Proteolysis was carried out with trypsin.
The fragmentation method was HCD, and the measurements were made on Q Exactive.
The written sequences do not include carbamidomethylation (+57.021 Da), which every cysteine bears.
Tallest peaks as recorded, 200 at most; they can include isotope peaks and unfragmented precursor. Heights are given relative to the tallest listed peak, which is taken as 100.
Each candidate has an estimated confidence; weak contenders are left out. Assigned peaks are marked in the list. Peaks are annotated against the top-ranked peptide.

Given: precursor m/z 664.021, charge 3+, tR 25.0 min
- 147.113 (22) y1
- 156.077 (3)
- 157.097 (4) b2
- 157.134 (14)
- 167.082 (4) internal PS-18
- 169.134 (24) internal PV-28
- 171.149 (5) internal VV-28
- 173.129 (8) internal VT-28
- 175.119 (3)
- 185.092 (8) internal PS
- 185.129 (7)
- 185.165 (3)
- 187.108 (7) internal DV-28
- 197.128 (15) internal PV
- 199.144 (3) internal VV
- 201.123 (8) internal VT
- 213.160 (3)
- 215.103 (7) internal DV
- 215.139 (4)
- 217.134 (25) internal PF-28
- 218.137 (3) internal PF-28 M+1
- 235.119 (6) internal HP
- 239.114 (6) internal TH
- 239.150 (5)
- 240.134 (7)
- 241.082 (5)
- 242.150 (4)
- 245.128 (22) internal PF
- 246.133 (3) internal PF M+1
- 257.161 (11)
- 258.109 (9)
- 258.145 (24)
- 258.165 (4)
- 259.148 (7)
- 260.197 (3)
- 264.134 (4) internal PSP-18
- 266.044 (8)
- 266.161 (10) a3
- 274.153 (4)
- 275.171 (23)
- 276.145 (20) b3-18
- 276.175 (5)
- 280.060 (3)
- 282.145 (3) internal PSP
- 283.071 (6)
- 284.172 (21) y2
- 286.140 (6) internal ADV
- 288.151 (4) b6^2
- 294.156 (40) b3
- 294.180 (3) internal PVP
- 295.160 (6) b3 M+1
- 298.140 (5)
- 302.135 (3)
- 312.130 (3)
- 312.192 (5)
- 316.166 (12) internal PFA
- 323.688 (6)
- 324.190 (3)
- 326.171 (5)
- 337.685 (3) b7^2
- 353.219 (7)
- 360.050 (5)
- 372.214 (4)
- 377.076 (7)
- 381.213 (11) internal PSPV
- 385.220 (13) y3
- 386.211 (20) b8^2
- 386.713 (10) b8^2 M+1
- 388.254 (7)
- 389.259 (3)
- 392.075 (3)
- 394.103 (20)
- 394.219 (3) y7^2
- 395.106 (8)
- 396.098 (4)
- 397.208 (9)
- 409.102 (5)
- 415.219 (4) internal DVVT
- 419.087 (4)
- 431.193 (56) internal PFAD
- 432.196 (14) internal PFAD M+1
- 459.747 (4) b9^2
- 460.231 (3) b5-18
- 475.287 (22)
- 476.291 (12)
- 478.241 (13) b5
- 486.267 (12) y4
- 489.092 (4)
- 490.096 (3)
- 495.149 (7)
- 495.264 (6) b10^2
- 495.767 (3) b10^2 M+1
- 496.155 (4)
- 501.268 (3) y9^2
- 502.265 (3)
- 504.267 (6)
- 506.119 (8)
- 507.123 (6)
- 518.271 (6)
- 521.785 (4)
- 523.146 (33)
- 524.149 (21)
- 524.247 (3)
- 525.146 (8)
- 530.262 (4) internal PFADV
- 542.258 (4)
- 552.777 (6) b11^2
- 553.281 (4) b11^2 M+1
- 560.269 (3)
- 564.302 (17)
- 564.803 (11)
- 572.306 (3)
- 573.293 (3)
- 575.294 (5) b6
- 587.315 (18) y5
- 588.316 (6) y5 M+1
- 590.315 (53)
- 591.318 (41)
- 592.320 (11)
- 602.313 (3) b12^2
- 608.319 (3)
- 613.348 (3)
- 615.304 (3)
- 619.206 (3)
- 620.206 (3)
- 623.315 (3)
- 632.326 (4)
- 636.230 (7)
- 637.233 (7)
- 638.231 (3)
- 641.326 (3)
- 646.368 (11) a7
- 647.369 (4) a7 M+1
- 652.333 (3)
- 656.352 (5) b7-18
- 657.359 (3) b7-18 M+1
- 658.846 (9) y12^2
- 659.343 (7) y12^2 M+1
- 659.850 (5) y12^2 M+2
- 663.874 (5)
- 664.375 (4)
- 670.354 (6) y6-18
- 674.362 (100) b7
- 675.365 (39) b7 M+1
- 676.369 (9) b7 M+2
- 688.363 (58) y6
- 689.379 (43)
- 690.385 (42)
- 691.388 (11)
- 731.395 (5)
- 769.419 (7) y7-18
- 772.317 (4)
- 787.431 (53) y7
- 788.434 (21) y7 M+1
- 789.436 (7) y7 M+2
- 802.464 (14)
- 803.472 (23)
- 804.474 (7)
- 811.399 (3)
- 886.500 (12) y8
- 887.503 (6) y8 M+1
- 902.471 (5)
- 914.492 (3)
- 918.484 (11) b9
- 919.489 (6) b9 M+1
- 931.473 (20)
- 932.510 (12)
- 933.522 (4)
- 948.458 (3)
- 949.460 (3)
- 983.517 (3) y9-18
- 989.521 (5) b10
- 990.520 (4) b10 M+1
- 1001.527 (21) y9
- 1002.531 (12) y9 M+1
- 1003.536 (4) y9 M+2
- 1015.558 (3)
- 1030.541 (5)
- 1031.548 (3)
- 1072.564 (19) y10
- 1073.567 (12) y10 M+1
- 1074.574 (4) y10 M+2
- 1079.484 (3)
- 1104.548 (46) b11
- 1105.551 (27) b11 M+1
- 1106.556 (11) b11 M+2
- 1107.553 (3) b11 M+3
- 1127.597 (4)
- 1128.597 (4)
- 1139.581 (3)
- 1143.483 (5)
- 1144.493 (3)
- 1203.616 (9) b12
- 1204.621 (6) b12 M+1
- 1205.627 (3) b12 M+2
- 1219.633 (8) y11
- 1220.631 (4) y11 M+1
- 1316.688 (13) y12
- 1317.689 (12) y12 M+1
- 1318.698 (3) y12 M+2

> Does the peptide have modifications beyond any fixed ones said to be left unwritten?
The answer is no.

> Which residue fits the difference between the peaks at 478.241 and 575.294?
The peaks are 97.053 apart, matching proline (P) with residue mass 97.053.

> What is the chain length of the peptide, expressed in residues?
Peptide length = 19 residues.

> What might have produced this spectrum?
GVHPSPVPFADVVTTTTHK
Probability correct: 0.99

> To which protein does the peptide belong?
Serine hydroxymethyltransferase (glyA, B5Y8G6, Coprothermobacter proteolyticus), residues 210 to 228.

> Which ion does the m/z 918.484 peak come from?
The peak at m/z 918.484 belongs to b9, i.e. the first 9 residues (GVHPSPVPF), charge 1+.

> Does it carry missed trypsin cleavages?
Missed sites: 0.

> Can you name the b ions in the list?
b2, b3, b5, b6, b7, b8, b9, b10, b11 and b12.